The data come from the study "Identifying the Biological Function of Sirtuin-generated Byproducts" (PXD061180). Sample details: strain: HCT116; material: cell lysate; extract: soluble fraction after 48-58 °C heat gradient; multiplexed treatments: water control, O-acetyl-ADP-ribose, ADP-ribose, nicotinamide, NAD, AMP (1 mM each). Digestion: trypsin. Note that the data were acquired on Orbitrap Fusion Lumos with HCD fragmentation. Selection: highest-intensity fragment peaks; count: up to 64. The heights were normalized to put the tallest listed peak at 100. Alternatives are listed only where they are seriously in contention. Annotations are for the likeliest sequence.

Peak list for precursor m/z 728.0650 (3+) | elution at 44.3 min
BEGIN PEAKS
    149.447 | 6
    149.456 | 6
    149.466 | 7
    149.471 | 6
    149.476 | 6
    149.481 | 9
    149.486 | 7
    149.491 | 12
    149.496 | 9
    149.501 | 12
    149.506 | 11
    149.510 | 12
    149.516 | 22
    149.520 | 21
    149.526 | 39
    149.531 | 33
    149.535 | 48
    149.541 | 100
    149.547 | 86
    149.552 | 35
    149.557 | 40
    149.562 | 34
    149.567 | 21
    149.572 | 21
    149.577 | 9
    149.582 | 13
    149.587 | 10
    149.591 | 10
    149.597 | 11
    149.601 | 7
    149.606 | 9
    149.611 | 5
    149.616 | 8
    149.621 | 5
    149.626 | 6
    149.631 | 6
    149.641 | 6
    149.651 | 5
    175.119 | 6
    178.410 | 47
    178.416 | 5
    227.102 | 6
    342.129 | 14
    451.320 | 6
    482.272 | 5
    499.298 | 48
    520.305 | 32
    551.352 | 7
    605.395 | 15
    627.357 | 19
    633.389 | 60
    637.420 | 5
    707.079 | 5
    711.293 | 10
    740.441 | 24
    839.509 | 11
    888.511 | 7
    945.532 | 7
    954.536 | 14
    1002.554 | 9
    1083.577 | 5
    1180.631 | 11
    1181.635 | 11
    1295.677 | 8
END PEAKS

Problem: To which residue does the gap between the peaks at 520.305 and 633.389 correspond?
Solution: The peaks are 113.084 apart, matching leucine or isoleucine (L/I) with residue mass 113.084.

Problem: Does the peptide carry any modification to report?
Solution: Yes, it carries a TMTpro tag on the N-terminus.

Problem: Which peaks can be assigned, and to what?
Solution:
y1	175.119
PED internal	342.129
y4-NH3	482.272
y4	499.298
b2	520.305
a3	605.395
y5	627.357
b3	633.389
y6	740.441
y7	839.509
b6	888.511
b7	945.532
y8	954.536
b8	1002.554
y9	1083.577
y10	1180.631
y10 13C	1181.635

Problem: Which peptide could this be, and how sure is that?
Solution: [+304.2071]-SQLPGTGGPEDVLQPVQR
Certainty: 0.99

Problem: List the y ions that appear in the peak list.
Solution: y1, y4, y5, y6, y7, y8, y9 and y10.

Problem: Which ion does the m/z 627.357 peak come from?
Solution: The ion observed at m/z 627.357 is y5. It represents the last 5 residues (QPVQR), charge 1+.

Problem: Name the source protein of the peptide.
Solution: A-kinase anchor protein 12 (AKAP12, Q02952), residues 1054 to 1071.